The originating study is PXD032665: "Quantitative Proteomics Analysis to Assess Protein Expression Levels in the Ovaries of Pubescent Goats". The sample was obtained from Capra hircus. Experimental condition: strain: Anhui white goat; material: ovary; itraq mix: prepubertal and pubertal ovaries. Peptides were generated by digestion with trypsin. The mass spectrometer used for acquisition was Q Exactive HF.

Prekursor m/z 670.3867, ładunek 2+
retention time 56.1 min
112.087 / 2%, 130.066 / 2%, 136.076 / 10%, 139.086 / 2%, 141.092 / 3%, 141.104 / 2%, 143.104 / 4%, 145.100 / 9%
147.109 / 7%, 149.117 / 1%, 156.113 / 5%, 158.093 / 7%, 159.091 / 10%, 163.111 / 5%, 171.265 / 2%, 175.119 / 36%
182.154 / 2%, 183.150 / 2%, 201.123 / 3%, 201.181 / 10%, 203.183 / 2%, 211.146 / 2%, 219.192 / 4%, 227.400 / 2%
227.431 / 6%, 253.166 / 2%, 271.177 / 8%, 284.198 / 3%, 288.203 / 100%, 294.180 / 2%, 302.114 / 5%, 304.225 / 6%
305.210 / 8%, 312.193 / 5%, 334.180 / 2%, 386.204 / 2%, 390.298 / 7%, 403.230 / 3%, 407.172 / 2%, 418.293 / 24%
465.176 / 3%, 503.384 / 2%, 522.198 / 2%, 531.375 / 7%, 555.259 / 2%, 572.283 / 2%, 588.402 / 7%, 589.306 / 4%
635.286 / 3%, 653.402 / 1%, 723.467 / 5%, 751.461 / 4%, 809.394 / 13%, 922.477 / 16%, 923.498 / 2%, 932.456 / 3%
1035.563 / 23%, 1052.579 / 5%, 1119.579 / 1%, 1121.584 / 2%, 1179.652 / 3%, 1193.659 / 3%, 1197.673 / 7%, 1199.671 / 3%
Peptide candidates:
1. (itraq8)-ILGYWDIR, confident, 99%
Modifications: an iTRAQ 8-plex tag on the N-terminus | Precursor error: -1.1 ppm | Matched intensity: 67% | Bonds covered: 7 of 7
Ion assignments:
* 112.09 = R-NH3 immonium
* 136.08 = Y immonium
* 158.09 = y1-NH3
* 159.09 = W immonium
* 175.12 = y1
* 271.18 = y2-NH3
* 288.20 = y2
* 302.11 = internal WD
* 305.21 = whole tag
* 386.20 = y3-NH3
* 390.30 = a1
* 403.23 = y3
* 407.17 = internal GYW
* 418.29 = b1
* 465.18 = internal YWD
* 503.38 = a2
* 522.20 = internal GYWD
* 531.38 = b2
* 572.28 = y4-NH3
* 588.40 = b3
* 589.31 = y4
* 723.47 = a4
* 751.46 = b4
* 809.39 = y6
* 922.48 = y7
* 1052.58 = b6